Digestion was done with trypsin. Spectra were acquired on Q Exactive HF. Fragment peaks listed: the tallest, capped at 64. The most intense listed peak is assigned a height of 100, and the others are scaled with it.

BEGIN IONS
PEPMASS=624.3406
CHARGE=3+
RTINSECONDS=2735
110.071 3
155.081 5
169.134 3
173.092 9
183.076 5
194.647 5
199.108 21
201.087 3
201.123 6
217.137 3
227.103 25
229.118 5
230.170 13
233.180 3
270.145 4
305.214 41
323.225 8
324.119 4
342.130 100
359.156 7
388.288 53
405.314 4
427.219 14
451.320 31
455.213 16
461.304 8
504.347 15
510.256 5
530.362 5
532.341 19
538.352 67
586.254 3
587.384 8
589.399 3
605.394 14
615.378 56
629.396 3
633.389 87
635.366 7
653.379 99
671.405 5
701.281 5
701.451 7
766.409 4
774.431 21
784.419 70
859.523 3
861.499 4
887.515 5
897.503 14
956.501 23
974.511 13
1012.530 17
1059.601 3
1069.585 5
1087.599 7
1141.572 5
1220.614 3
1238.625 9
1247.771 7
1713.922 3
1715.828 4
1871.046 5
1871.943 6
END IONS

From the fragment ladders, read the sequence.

Precursor m/z 624.3406, charge 3+, neutral mass 1870.000 Da.

The y-ion series, read from the C-terminus, with a start of 19.018 (water plus a proton):
y1 451.320: +432.302 = K(+304.21)
y2 538.352: +87.032 = S
y3 653.379: +115.027 = D
y4 784.419: +131.040 = M
y5 897.503: +113.084 = L/I
y6 1012.530: +115.027 = D
y7 1141.572: +129.042 = E
y8 1238.625: +97.053 = P
The whole peptide (MH+) lies 632.38 above the last y ion, matching an open gap

b fragments, read from the N-terminus, starting with one proton (1.007):
b2 201.087: +200.080 = maybe A + E; order not shown
b3 633.389: +432.302 = K(+304.21)
b 974.511: +341.122 = an open gap
b 1087.599: +113.088 = L/I

So far the sequence reads <gap 200.080>K[+304.2071]PEDLMDSK[+304.2071], with masses in place of the unread parts. Mass does not tell L from I, so L stands for either.

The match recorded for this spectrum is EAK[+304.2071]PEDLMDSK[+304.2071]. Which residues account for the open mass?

EA accounts for the 200.080 gap (calc. 200.080).
The whole peptide comes to 1870.000 Da, against 1870.000 measured.

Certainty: confident, 99%
Peak assignments:
- 342.13: int. PED
- 653.38: y3
- 633.39: b3
- 784.42: y4
- 538.35: y2
- 615.38: b3-H2O
- 305.21: tag ion
- 451.32: y1
- 227.10: int. PE
- 956.50: b6-H2O
- 774.43: int. K[+304.2071]PED
- 199.11: int. PE-CO
- 1012.53: y6
- 455.21: int. PEDL
- 504.35: int. AK[+304.2071]
- 897.50: y5
- 605.39: a3
- 974.51: b6
- 1238.63: y8
- 173.09: a2
- 635.37: y3-H2O
- 1087.60: b7
- 201.12: int. DL-CO
- 701.28: int. PEDLMD
- 1141.57: y7
- 1069.59: b7-H2O
- 183.08: b2-H2O
- 229.12: int. DL
- 530.36: int. K[+304.2071]P
- 766.41: y4-H2O
- 324.12: int. PED-H2O
- 586.25: int. PEDLM
- 1220.61: y8-H2O
- 1059.60: a7
- 201.09: b2